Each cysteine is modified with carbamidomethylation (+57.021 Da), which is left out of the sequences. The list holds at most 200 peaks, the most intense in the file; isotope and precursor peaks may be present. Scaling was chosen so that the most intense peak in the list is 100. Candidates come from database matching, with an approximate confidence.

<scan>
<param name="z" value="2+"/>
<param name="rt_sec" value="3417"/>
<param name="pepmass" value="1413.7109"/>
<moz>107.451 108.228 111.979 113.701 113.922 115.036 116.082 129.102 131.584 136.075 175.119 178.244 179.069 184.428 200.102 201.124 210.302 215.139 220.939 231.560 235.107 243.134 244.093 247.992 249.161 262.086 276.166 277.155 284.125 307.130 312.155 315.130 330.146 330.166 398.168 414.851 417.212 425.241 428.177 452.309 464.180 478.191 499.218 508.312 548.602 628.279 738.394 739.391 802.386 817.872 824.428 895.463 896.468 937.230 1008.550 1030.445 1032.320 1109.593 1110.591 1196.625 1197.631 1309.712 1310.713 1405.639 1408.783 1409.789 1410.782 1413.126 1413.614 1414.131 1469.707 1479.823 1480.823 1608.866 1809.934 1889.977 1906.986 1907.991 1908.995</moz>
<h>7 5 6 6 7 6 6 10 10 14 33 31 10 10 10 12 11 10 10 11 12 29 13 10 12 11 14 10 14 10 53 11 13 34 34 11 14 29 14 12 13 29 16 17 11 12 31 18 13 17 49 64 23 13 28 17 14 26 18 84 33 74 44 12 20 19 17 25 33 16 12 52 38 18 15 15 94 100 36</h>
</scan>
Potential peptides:
1. LESIYAQDPSNEAVLSTLASTYNALR, confident, 99%
PTMs: none | Molecular formula: C123H196N32O44 | Precursor error: -0.4 ppm | Explained intensity: 68% | Bond coverage: 14 of 25 | Measured neutral mass: 2825.407 Da | Stretches of unproven order: L1-E2, I4-D8, S10-N11, S20-L25
Ion assignments: 136.075: imm. Y, 175.119: y1, 200.102: int(AQ), 201.124: int(SI), 215.139: a2, 235.107: int(YA), 243.134: b2, 244.093: int(QD), 249.161: int(IY-CO), 277.155: int(IY), 312.155: b3-H2O, 315.130: int(AQD), 330.166: b3, 425.241: b4-H2O, 428.177: int(QDPS), 478.191: int(YAQD), 499.218: int(PSNEA), 824.428: y7, 895.463: y8, 896.468: y8 13C, 1008.550: y9, 1109.593: y10, 1110.591: y10 13C, 1196.625: y11, 1197.631: y11 13C, 1309.712: y12, 1310.713: y12 13C, 1408.783: y13, 1409.789: y13 13C, 1410.782: y13 13C2, 1479.823: y14, 1480.823: y14 13C, 1608.866: y15, 1809.934: y17, 1889.977: y18-NH3, 1906.986: y18, 1907.991: y18 13C, 1908.995: y18 13C2

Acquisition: The sample originates from Prevotella intermedia ATCC 25611 = DSM 20706. Conditions of this sample: strain: ATCC 25611; medium: brain-heart infusion and tryptic soy broth with hemin, vitamin K and cysteine; time: 24 h growth. Enzymatic digestion was performed using trypsin. Acquisition was done on Orbitrap Fusion Lumos.